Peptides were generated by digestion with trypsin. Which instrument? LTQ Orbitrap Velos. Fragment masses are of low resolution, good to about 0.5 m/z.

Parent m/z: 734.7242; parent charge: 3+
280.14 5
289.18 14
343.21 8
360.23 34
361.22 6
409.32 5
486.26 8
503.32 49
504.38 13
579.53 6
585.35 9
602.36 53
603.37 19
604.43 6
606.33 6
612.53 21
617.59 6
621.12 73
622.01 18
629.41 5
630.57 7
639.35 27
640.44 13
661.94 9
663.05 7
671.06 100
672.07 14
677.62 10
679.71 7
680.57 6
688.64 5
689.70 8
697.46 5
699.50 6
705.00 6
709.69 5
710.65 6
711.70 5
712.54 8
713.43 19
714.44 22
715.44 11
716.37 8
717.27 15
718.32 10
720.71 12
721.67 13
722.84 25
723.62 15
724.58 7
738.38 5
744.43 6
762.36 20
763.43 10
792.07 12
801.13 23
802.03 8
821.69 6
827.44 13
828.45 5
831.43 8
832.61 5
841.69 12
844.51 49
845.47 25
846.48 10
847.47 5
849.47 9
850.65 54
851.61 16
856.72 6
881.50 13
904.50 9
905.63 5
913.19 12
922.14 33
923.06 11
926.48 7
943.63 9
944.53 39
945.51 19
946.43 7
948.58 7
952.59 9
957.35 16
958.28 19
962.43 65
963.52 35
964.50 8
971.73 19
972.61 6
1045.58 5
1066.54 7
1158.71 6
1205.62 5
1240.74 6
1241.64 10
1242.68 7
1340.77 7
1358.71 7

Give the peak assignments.
| m/z | ion |
|---|---|
| 289.18 | y2 +NR |
| 360.23 | y3 +A |
| 503.32 | y4 +E(me) |
| 602.36 | y5 +V |
| 844.51 | y7 +IE |
| 943.63 | y8 +V |
| 1240.74 | y11 +PVT |
| 621.12 | y11 2+ |
| 677.62 | y12 2+ +I |
| 856.72 | y16 2+ |
| 971.73 | y18 2+ +TE |
| 606.33 | b5 |
| 762.36 | b7 +GV |
| 849.47 | b8 +S |
| 962.43 | b9 +I |
| 1158.71 | b11 +PV |
| 1358.71 | b13 +TV |
| 801.13 | b15 2+ +IE |
| 850.65 | b16 2+ +V |
| 922.14 | b17 2+ +E(me) |
| 343.21 | y3-NH3 |
| 486.26 | y4-NH3 |
| 585.35 | y5-NH3 |
| 713.43 | y6-H2O |
| 827.44 | y7-NH3 |
| 926.48 | y8-NH3 |
| 744.43 | b7-H2O |
| 831.43 | b8-H2O |
| 944.53 | b9-H2O |
| 1241.64 | b12-H2O |
| 1340.77 | b13-H2O |
| 671.06 | b13-H2O 2+ |
| 792.07 | b15-H2O 2+ |
| 841.69 | b16-H2O 2+ |
| 913.19 | b17-H2O 2+ |
| 948.58 | b18-H2O 2+ |
| 361.22 | y3 isotope |
| 504.38 | y4 isotope |
| 603.37 | y5 isotope |
| 763.43 | b7 isotope |
| 828.45 | y7-NH3 isotope |
| 832.61 | b8-H2O isotope |
| 845.47 | y7 isotope |
| 945.51 | b9-H2O isotope |
| 963.52 | b9 isotope |
| 1242.68 | b12-H2O isotope |

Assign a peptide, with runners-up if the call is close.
{"IFTEDGVSIPVTVIEVE(me)ANR": "fairly high"}

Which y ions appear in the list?
y2, y3, y4, y5, y7, y8, y11, y12, y16 and y18.

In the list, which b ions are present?
b5, b7, b8, b9, b11, b13, b15, b16 and b17.

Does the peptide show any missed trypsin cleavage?
No missed cleavages.

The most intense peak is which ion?
m/z 671.06 is labelled b13-H2O 2+, which refers to the first 13 residues (IFTEDGVSIPVTV), charge 2+ after loss of water.